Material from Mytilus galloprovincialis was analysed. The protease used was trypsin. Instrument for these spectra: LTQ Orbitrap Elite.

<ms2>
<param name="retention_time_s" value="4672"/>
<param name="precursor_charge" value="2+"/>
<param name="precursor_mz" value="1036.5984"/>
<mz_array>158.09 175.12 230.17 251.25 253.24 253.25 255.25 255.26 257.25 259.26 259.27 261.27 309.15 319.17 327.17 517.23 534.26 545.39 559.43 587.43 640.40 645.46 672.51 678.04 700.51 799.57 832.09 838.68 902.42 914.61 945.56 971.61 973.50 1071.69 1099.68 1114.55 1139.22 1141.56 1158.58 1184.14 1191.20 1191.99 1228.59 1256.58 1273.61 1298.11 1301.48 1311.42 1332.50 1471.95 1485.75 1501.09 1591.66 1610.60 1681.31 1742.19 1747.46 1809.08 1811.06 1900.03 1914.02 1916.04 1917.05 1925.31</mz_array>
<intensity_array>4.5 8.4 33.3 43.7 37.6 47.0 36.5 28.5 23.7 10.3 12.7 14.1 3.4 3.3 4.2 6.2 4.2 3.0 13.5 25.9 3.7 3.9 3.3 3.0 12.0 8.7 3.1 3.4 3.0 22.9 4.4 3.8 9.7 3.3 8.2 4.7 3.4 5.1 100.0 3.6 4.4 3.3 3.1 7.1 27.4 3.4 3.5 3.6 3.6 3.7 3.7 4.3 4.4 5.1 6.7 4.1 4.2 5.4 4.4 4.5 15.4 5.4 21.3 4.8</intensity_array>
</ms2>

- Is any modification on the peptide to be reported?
  Yes, list a TMT 6/10/11-plex tag on the N-terminus, a TMT 6/10/11-plex tag on K1 and deamidation on N4.

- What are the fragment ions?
  175.12 y1 +R | 319.17 y3 +SG | 534.26 y5 +NT | 973.50 y9 | 1158.58 y11 +GQ | 1273.61 y12 +N[Deamidated] | 1485.75 y14 +IV | 587.43 b1 +[TMT6plex]-K[TMT6plex] | 700.51 b2 +I | 799.57 b3 +V | 914.61 b4 +N[Deamidated] | 971.61 b5 +G | 1099.68 b6 +Q | 158.09 y1-NH3 | 517.23 y5-NH3 | 1141.56 y11-NH3 | 1256.58 y12-NH3 | 640.40 b8-H2O(2+) | 559.43 a1 | 672.51 a2 | 1071.69 a6 | 309.15 int. QPT-H2O | 327.17 int. QPT | 230.17 intact tag

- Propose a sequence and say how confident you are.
  [TMT6plex]-K[TMT6plex]IVN[Deamidated]GQPTQINTSGR [99%]

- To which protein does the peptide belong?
  Hemicentin (MGAL_10B047027, A0A8B6FU41), residues 1582 to 1596.

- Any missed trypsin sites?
  Cleavage did not occur after K1; the total is 1.